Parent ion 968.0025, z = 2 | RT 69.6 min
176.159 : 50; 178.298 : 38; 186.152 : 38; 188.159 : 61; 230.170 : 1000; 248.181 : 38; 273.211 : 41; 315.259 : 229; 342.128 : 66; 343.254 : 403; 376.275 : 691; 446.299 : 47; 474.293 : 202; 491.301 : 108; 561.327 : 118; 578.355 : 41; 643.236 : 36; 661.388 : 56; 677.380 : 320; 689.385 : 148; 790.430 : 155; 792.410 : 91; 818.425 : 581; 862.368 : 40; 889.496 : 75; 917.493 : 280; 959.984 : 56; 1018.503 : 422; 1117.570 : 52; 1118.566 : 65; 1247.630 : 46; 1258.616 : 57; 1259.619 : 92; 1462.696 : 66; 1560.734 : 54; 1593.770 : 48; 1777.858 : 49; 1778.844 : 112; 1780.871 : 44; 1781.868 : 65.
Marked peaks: 376.275 -> y1+ +K(+229.16) | 491.301 -> y2+ +D | 677.380 -> y3+ +W | 792.410 -> y4+ +D | 1018.503 -> y6+ +PE | 1117.570 -> y7+ +V | 343.254 -> b1+ +(+229.16)-L | 474.293 -> b2+ +M | 561.327 -> b3+ +S | 689.385 -> b4+ +Q | 818.425 -> b5+ +E | 917.493 -> b6+ +V | 1258.616 -> b9+ +PED | 315.259 -> a1+ | 446.299 -> a2+ | 661.388 -> a4+ | 790.430 -> a5+ | 889.496 -> a6+ | 342.128 -> internal PED | 643.236 -> internal PEDWD | 230.170 -> tag ion | 1118.566 -> y7+ isotope
Candidate peptides:
  (+229.16)-LMSQEVPEDWDK(+229.16) (99%)
Modified residues: a TMT 6/10/11-plex tag on the N-terminus and a TMT 6/10/11-plex tag on K12; Chemical formula: C80[13C]8H137N17[15N]2O27S; Theoretical neutral mass: 1933.9861 Da; Bonds covered: 10 of 11; Protein's organism: Mus musculus; Specificity: one end was not made by the enzyme

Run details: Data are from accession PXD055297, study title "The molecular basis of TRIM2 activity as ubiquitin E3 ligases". The study covers Homo sapiens and Mus musculus. Experimental condition: method: TMT isobaric labelling, high pH reversed-phase fractionation, nanoLC-MS/MS DDA; fraction: fraction 11. The peptides result from digestion with trypsin. Which fragmentation method? HCD.